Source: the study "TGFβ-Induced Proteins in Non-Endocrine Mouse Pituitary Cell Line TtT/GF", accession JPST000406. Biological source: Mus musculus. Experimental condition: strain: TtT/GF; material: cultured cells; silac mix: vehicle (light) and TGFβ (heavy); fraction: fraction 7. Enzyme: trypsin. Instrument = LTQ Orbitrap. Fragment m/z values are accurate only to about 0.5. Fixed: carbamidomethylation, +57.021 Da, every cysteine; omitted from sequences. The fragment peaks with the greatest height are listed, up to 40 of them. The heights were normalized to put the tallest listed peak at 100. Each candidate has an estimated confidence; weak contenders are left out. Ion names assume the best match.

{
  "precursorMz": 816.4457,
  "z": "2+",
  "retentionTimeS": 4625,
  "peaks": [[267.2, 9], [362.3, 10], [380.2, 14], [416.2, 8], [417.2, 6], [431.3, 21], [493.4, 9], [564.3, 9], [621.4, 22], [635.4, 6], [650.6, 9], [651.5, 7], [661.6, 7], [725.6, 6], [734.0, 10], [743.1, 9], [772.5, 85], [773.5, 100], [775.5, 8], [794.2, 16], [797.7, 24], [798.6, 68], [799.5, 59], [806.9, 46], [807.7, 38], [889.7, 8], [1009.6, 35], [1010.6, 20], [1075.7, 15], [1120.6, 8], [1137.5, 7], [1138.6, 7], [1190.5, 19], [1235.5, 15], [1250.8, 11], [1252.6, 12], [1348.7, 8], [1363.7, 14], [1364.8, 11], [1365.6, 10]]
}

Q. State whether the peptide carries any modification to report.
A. Yes. Mods: a heavy SILAC label on K14.

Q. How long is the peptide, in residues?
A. Number of residues: 14.

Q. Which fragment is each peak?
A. 267.2 y2; 380.2 y3; 493.4 y4; 564.3 y5; 661.6 y6; 775.5 y7; 889.7 y8; 1075.7 y9; 1190.5 y10; 743.1 b6; 1252.6 b11; 362.3 y3-H2O; 1235.5 b11-NH3; 1348.7 b12-NH3; 806.9 prec-H2O^2

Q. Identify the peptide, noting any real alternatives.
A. QSLIDWNNPAIINK[Label:13C(6)]
Certainty: 99%

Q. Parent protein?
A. Proteasome adapter and scaffold protein ECM29 (Ecpas, Q6PDI5), residues 283 to 296.